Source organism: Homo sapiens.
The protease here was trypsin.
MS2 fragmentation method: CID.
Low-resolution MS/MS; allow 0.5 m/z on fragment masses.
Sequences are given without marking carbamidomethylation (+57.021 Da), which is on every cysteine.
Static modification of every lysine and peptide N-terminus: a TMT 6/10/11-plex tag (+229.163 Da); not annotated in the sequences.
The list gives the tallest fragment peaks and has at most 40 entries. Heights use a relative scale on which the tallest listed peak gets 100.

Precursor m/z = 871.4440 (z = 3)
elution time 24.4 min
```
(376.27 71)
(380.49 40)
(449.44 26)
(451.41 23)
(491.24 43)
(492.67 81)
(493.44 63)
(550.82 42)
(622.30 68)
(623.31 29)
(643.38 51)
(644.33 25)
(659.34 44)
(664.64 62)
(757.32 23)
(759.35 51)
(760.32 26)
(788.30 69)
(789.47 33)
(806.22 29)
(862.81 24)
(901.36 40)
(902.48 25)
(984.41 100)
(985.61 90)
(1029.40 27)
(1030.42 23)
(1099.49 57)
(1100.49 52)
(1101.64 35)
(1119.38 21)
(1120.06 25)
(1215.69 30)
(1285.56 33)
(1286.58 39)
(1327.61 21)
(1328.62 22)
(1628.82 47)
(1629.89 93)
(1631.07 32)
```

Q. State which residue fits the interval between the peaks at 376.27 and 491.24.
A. The match is aspartate (D): gap 114.97, residue mass 115.03.

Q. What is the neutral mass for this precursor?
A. Taking the proton mass 1.00728 off the m/z and then multiplying by 3 gives 2611.310 Da.

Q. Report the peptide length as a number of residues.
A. Peptide length = 18 residues.

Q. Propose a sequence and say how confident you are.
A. TVNDELQANIWDPQHMDK
Confidence in the match: 0.99
Runners-up: none in contention

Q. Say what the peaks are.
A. 376.27 [y1], 491.24 [y2], 622.30 [y3], 759.35 [y4], 984.41 [y6], 492.67 [y6++], 1099.49 [y7], 1285.56 [y8], 643.38 [y8++], 659.34 [b4], 788.30 [b5], 901.36 [b6], 451.41 [b6++], 1029.40 [b7], 1327.61 [b10], 664.64 [b10++], 1628.82 [b12], 1119.38 [b17++], 757.32 [b11++ or y10++], 806.22 [b12-H2O++ or b12-NH3++], 623.31 [y3 isotope], 760.32 [y4 isotope], 789.47 [b5 isotope], 902.48 [b6 isotope], 1030.42 [b7 isotope]

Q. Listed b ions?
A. b4, b5, b6, b7, b10, b12 and b17.

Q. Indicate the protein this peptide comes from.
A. Protein EFR3 homolog B (EFR3B, Q9Y2G0), residues 178 to 195.

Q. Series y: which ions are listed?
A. y1, y2, y3, y4, y6, y7 and y8.